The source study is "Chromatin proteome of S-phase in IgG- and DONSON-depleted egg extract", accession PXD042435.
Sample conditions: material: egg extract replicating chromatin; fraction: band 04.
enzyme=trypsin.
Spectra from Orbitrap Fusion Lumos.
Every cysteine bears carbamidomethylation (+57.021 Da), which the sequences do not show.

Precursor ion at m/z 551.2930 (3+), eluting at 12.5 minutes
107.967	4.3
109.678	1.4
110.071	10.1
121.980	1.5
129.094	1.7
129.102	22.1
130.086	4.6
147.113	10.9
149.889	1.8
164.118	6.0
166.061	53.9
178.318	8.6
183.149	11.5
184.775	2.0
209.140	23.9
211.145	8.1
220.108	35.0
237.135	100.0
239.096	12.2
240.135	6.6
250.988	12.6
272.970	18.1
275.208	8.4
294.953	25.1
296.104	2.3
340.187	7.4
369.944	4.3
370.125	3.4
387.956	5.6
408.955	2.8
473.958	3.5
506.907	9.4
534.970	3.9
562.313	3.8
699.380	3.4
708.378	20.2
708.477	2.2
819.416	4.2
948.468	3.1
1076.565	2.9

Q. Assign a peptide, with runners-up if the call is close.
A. VHPLEKEEQASEKK
ID confidence: confident
Runners-up: -

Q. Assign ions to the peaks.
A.
y(1): 147.113
y(2): 275.208
y(5): 562.313
y(7): 819.416
y(8): 948.468
y(9): 1076.565
y(12)++: 708.378
b(2): 237.135
y(1)-H2O: 129.102
y(1)-NH3: 130.086
y(12)-H2O++: 699.380
a(2): 209.140
internal PL-CO: 183.149
internal PL: 211.145
internal PLE: 340.187
H immonium: 110.071

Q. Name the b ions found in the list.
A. b2.

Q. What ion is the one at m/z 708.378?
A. What appears at m/z 708.378 is y(12)++, namely the last 12 residues (PLEKEEQASEKK), charge 2+.

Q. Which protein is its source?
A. Tyrosine-protein kinase BAZ1B (baz1b, A8DZJ1), residues 143 to 156 (not unique: other genes encoding it, 2).

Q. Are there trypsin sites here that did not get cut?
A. 2, after K6 and K13.